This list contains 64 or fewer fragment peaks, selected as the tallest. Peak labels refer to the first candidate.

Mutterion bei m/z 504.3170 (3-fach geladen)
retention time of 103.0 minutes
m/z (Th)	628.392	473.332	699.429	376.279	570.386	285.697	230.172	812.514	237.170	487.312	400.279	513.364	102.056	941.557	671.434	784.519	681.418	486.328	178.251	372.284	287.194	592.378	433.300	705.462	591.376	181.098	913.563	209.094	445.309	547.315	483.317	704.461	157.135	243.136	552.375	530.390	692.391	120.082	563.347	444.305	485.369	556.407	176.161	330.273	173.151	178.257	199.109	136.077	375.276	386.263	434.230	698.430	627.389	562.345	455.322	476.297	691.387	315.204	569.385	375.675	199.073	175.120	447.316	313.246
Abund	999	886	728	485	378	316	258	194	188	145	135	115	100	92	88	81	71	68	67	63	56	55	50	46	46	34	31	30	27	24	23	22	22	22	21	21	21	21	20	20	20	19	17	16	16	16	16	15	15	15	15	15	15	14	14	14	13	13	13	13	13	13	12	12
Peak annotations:
376.279	y1
473.332	y2
237.170	y2 2+
570.386	y3
285.697	y3 2+
287.194	b1
400.279	b2
513.364	b3
628.392	b4
699.429	b5
812.514	b6
941.557	b7
455.322	y2-H2O
552.375	y3-H2O
681.418	b5-H2O
372.284	a2
485.369	a3
671.434	a5
784.519	a6
913.563	a7
243.136	internal LE
102.056	imm. E
230.172	tag ion
Putative IDs:
- (tmt)-GLLDALEPPK(tmt) | 0.99
Modifications: a TMT 6/10/11-plex tag on the N-terminus and a TMT 6/10/11-plex tag on K10; Chemical formula: C64[13C]8H121N13[15N]2O19; Explained intensity: 83%; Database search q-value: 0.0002; Protein match: Dihydropteroate synthase (Dhaf_0151, B8FZD6); Protein positions: 115-124; Species: Desulfitobacterium hafniense; Observed mass: 1509.929 Da

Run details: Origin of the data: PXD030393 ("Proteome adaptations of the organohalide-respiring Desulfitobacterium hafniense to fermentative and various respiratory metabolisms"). Sample species: Desulfitobacterium hafniense DCB-2. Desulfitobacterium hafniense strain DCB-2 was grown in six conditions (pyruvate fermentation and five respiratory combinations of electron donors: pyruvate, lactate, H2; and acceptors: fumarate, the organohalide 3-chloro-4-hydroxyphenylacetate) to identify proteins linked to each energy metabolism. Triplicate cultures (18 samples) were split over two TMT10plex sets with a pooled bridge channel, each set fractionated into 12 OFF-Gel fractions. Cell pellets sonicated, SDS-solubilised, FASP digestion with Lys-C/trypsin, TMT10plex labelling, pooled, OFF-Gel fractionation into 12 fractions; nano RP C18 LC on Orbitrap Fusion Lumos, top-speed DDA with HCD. Sample conditions: strain: DCB-2; material: cells; extract: OFF-Gel peptide fraction; fraction: 02. Protein digestion was performed with trypsin. Tandem mass spectra were obtained on Orbitrap Fusion Lumos by means of HCD fragmentation.